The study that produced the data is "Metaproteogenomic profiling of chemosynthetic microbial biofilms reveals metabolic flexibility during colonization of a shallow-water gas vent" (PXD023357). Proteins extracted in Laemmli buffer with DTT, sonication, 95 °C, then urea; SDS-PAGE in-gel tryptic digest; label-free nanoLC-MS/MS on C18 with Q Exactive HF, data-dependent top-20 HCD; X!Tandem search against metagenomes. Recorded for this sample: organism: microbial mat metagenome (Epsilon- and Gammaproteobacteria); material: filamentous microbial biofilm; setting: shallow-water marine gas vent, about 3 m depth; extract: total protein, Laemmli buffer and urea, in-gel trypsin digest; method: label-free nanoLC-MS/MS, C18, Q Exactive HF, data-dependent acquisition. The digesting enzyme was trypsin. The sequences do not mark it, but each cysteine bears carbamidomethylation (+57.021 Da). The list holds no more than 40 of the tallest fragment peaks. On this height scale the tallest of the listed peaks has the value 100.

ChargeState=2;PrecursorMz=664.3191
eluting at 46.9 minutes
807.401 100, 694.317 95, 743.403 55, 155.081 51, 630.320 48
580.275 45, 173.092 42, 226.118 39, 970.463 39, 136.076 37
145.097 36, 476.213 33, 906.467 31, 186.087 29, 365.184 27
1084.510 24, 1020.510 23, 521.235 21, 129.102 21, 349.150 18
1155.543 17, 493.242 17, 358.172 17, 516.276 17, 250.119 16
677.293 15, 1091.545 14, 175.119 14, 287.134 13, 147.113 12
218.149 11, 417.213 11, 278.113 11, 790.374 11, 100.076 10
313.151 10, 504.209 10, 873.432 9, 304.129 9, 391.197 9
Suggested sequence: ATANYLNSQM[+15.9949]AK (0.99)
Mods: oxidation on M10
Monoisotopic mass: 1326.6238 Da
Precursor error: -0.1 ppm
Share of listed intensity explained: 94%
Bonds covered: 10 of 11
Neutral mass: 1326.624 Da
Residues whose order the peaks leave open: A1-T2
Assignments:
ion	m/z
y1-18	129.102
imm. Y	136.076
a2	145.097
y1	147.113
b2-18	155.081
b2	173.092
AN internal	186.087
y2	218.149
b3-18	226.118
NY-28 internal	250.119
NY internal	278.113
TAN internal	287.134
ANY internal	349.150
b4	358.172
y3	365.184
NYL internal	391.197
y4-17	476.213
y4	493.242
b5-17	504.209
y5-64	516.276
b5	521.235
y5	580.275
y6-64	630.320
y6-17	677.293
y6	694.317
y7-64	743.403
y7-17	790.374
y7	807.401
y8-64	906.467
y8	970.463
y9-64	1020.510
y9	1084.510
y10-64	1091.545
y10	1155.543